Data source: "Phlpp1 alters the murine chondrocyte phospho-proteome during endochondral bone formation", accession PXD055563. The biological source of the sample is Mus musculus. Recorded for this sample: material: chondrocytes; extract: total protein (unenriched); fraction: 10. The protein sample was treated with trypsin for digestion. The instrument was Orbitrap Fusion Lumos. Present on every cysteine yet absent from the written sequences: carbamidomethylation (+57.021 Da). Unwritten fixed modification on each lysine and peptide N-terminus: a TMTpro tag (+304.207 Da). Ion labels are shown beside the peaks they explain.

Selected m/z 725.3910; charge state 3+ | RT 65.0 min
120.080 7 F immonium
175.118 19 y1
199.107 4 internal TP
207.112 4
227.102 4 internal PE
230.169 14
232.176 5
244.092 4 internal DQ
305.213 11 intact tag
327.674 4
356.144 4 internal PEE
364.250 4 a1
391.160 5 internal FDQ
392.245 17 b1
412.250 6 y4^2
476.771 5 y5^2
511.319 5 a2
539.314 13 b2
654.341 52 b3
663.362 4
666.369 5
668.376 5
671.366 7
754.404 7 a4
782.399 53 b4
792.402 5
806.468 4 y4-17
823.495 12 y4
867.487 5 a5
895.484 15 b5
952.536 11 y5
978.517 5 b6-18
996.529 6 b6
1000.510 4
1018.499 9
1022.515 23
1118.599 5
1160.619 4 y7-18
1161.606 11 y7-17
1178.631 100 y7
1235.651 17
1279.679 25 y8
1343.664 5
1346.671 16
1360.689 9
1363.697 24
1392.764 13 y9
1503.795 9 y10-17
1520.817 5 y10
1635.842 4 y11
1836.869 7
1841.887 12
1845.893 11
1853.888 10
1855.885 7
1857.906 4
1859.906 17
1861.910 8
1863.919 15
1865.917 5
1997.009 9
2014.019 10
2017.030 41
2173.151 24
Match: SFDQLTPEESKER
Certainty: firm, 99%
Elemental formula: C82[13C]14H154N20[15N]4O32 | Calculated monoisotopic mass: 2173.1512 Da | Bond coverage: 9 of 12 | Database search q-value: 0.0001 | From protein: Calumenin (Calu, O35887) | Protein's organism: Mus musculus | Precursor neutral mass: 2173.151 Da | Residues the ladder does not order: P7-E8, S10-E12